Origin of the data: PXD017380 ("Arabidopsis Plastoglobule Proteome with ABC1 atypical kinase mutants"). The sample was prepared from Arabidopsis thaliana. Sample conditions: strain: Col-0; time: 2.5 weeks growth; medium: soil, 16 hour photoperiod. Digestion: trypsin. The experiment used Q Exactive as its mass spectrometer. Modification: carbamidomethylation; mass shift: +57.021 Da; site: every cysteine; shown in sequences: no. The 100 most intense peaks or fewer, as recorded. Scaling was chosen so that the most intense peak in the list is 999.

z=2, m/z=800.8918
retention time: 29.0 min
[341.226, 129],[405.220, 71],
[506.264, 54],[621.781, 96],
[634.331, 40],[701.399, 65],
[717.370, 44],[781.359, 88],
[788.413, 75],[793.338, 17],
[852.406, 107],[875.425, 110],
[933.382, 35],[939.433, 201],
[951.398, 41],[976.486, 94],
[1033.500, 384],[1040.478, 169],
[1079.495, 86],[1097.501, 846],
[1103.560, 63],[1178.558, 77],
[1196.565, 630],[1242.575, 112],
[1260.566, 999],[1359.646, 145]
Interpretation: AVAVYGTSAM[+15.9949]QEMVK
Estimated probability: 90%
Competing matches: AVAVYGTSAMQEM[+15.9949]VK, probability 10%
These differ only in where the modification sits.
PTMs: oxidation on M10; Error: +3.4 ppm; Cleavages seen: 9 of 14; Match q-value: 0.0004; Order taken from the database: A1-A3, E12-K15
Annotated peaks for the first candidate: 341.226 (b4) | 506.264 (y4) | 621.781 (y11-18(2+)) | 634.331 (y5) | 781.359 (y6) | 852.406 (y7) | 939.433 (y8) | 976.486 (y9-64) | 1033.500 (y10-64) | 1040.478 (y9) | 1079.495 (y10-18) | 1097.501 (y10) | 1196.565 (y11-64) | 1242.575 (y11-18) | 1260.566 (y11) | 1359.646 (y12)